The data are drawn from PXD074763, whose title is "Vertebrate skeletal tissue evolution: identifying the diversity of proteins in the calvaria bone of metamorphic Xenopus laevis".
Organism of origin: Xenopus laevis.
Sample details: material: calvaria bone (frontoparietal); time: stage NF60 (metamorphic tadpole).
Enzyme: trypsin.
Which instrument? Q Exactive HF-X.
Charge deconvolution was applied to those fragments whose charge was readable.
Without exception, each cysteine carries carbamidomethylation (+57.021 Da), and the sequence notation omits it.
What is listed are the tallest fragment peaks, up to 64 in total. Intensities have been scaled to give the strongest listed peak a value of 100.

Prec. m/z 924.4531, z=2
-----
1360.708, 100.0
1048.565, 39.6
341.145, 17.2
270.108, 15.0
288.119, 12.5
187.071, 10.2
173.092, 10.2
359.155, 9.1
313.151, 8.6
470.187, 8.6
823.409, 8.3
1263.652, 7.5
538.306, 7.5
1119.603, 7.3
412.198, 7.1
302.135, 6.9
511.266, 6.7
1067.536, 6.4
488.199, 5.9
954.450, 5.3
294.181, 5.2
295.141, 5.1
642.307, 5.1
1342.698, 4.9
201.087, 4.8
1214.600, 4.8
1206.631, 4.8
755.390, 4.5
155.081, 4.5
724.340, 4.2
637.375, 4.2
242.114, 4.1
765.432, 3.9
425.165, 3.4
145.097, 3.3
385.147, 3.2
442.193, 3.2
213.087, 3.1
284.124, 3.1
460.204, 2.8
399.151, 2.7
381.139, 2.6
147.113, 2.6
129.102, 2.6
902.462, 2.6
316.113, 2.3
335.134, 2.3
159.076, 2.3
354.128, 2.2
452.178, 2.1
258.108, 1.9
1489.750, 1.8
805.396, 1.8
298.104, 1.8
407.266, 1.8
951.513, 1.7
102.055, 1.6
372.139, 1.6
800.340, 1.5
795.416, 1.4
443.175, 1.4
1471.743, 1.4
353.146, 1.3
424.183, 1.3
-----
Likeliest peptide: GETAEPGSAPWQVMLFK [near certain]
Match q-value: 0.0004
Precursor neutral mass: 1846.892 Da
Ions assigned:
  102.055 immonium E
  129.102 y1-H2O
  145.097 internal-TA-CO
  147.113 y1
  155.081 internal-PG
  159.076 a2
  173.092 internal-TA
  187.071 b2
  201.087 internal-AE
  242.114 internal-PGS
  270.108 b3-H2O
  284.124 internal-EPG
  288.119 b3
  294.181 y2
  302.135 internal-ETA
  313.151 internal-PGSA
  341.145 b4-H2O
  359.155 b4
  407.266 y3
  412.198 internal-PWQ
  460.204 a5
  470.187 b5-H2O
  488.199 b5
  511.266 internal-PWQV
  538.306 y4
  637.375 y5
  642.307 internal-PWQVM
  755.390 internal-PWQVML
  765.432 y6
  800.340 b9
  951.513 y7
  1048.565 y8
  1119.603 y9
  1206.631 y10
  1263.652 y11
  1342.698 y12-H2O
  1360.708 y12
  1471.743 y13-H2O
  1489.750 y13